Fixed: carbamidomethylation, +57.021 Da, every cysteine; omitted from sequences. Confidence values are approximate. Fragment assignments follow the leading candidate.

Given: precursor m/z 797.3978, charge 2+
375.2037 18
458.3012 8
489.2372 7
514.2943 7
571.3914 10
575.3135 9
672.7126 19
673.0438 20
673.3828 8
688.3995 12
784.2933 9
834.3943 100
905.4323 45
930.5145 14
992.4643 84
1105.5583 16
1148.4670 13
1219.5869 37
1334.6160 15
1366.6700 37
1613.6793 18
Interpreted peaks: 834.3943 y7, 905.4323 y8, 992.4643 y9, 1105.5583 y10, 1219.5869 y11, 1366.6700 y12, 375.2037 b3, 489.2372 b4
Top hit: NIFNLSAPGTMICR
Probability correct: 90%
Lower-ranked matches: n/a
Molecular formula: C68H112N20O20S2; Monoisotopic mass: 1592.7803 Da; Mass error: +0.5 ppm; Intensity explained: 68%; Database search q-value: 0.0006; Observed mass: 1592.781 Da

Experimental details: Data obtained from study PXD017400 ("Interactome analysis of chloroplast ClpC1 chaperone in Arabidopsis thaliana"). The sample was sourced from Arabidopsis thaliana. The sample: material: rosette leaf, StrepTactin affinity eluate. Enzymatic digestion was performed using trypsin. For these measurements the instrument was Q Exactive.